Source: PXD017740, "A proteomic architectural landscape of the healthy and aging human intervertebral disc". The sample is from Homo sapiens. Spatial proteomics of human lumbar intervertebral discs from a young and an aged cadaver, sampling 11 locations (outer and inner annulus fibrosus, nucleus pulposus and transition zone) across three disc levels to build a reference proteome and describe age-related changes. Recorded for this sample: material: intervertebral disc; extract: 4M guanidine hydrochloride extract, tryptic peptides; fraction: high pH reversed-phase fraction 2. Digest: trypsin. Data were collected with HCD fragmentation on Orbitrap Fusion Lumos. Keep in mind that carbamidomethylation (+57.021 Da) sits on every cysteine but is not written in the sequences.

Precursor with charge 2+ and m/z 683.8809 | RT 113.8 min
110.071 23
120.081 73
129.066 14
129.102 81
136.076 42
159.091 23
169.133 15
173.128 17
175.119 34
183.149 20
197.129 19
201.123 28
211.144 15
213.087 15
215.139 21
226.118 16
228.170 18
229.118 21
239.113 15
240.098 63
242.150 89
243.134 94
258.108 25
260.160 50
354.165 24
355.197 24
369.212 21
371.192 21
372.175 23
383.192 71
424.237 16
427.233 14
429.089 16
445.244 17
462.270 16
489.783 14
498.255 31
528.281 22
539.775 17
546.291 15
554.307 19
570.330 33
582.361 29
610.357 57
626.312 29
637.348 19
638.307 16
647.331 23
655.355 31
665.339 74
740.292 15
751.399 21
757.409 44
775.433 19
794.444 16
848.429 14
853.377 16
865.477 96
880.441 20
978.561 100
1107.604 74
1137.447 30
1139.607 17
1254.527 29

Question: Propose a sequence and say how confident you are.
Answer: KVPDGLPSALEQL
Confidence in the match: 0.99

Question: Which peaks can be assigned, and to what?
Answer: y2 260.160 | y7 757.409 | b2 228.170 | b6 610.357 | b8 794.444 | b9 865.477 | b10 978.561 | b10²⁺ 489.783 | b11 1107.604 | b11²⁺ 554.307 | y2-H2O 242.150 | y2-NH3 243.134 | y3-H2O 371.192 | y3-NH3 372.175 | b2-NH3 211.144 | b9-H2O²⁺ 424.237 | a6 582.361 | internal GLPS 355.197 | internal LPSA 369.212 | internal PDGL 383.192 | internal PSALE 498.255 | internal PSALEQ 626.312

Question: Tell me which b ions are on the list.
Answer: b2, b6, b8, b9, b10 and b11.

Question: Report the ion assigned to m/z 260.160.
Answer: That peak, m/z 260.160, is y2: the last 2 residues (QL), charge 1+.

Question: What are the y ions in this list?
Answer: y2 and y7.

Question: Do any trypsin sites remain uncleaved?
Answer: 1, after K1.